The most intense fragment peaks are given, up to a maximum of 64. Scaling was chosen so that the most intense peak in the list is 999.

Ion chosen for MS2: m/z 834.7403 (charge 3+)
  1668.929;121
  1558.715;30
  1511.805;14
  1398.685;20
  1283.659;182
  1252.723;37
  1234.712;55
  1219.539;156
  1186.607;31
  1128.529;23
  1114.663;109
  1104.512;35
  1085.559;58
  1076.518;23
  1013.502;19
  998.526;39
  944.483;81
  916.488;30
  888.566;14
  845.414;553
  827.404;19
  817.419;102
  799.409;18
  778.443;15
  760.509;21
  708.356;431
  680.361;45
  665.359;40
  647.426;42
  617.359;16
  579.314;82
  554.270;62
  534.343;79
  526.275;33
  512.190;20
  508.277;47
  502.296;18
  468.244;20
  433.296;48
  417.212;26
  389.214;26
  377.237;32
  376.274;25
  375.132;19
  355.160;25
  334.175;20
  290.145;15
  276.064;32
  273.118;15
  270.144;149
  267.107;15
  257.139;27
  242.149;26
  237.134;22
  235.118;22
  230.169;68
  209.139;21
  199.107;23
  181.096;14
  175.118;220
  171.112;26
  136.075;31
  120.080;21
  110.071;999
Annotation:
110.071 Imm-H
120.080 Imm-F
136.075 Imm-Y
171.112 int GI
175.118 y1
181.096 int PT-H2O
199.107 int PT
209.139 int HV-CO
230.169 tag ion
237.134 int HV
267.107 int EH
273.118 y2-NH3
276.064 int C(cam)D
290.145 y2
334.175 int YGI
375.132 int VC(cam)D
377.237 b1
389.214 y3
502.296 y4
508.277 b2
512.190 int HVC(cam)D
579.314 b3
665.359 y5
680.361 a4
708.356 b4
778.443 y6
817.419 a5
827.404 b5-H2O
845.414 b5
916.488 a6
944.483 b6
998.526 y8
1076.518 a7
1085.559 y9
1104.512 b7
1186.607 y10
1219.539 b8
1283.659 y11
1398.685 y12
1558.715 y13
Candidate peptides:
#1 (tmt)-FMAEHVC(cam)DPTSYGIYIVDR 99%
Modified residues: a TMT 6/10/11-plex tag on the N-terminus and carbamidomethylation on C7
Formula: C109[13C]4H169N26[15N]O33S2
Theoretical neutral mass: 2501.1922 Da
Error: +2.7 ppm
Backbone bonds with an ion: 17 of 18
Order not shown by the fragments: Y12-G13

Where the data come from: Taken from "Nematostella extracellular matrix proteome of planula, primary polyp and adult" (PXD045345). Source organism: Nematostella vectensis. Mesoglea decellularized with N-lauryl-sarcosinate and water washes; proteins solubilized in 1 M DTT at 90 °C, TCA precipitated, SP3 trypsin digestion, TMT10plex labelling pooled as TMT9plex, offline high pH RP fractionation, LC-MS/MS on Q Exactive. The sample: material: decellularized mesoglea (extracellular matrix). For digestion, trypsin was used. The instrument was Q Exactive.